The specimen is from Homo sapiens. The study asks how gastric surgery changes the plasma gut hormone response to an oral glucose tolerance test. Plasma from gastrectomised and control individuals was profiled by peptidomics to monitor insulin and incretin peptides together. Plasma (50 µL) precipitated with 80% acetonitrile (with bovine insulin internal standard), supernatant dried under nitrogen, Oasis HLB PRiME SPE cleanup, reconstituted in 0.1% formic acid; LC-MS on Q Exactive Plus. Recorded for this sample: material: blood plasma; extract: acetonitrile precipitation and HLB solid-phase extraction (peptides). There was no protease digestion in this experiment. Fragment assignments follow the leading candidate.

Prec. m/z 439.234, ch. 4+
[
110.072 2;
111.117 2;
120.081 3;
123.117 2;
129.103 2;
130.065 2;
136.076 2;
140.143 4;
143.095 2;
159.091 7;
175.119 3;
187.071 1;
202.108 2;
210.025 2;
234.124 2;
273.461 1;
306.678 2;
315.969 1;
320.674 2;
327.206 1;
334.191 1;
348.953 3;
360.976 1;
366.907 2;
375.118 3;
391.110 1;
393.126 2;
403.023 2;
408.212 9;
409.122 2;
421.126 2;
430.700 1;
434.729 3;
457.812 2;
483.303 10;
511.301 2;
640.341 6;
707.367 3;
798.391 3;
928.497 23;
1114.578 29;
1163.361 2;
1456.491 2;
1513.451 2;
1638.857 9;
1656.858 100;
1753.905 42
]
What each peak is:
  175.119 y1 +R
  408.212 y6++
  928.497 y7 +L
  1114.578 y8 +W
  707.367 y11++ +GLE
  1656.858 y13 +SR
  511.301 b5
  640.341 b6 +E
  320.674 b6++
  798.391 y6-NH3
  1638.857 y13-H2O
  483.303 a5
  434.729 p-H2O++++
  1753.905 p
  136.076 imm. Y
  159.091 imm. W
Best candidate: PSRGLEWLGRTYYR
Conf.: high
Calculated monoisotopic mass: 1752.9060 Da | Protein: Immunoglobulin heavy variable 6-1 (IGHV6-1, A0A0B4J1U7) | Observed mass: 1752.907 Da